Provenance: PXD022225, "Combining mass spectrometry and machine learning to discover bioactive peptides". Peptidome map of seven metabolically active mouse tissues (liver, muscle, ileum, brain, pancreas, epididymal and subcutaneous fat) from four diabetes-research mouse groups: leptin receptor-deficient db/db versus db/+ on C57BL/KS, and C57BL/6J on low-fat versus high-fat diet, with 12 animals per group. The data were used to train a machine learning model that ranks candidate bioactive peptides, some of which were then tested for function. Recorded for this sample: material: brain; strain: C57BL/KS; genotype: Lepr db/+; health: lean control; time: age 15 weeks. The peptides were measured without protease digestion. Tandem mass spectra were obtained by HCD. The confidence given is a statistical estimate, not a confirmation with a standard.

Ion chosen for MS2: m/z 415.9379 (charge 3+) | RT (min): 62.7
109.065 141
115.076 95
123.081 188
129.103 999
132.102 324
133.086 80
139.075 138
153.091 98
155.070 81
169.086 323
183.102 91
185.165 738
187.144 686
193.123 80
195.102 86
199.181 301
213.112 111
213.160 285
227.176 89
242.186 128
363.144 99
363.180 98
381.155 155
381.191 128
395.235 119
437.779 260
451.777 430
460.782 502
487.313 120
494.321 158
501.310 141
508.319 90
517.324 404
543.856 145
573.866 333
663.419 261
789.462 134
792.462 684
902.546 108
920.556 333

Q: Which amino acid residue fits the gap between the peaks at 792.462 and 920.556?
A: The spacing comes out at 128.094. That corresponds to lysine (K), residue mass 128.095.

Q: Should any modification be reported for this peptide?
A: The answer is no.

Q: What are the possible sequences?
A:
1. VLLKEYRVIL [very high]

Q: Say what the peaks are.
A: 132.102: y1+ | 185.165: a2+ | 213.160: b2+ | 227.176: y2-H2O+ | 242.186: internal LK | 451.777: b7++ | 460.782: y7++ | 501.310: b8++ | 508.319: y8-H2O++ | 517.324: y8++ | 573.866: y9++ | 663.419: y5+ | 792.462: y6+ | 902.546: b7+ | 920.556: y7+

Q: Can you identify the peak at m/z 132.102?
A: What appears at m/z 132.102 is y1+, namely the last residue (L), charge 1+.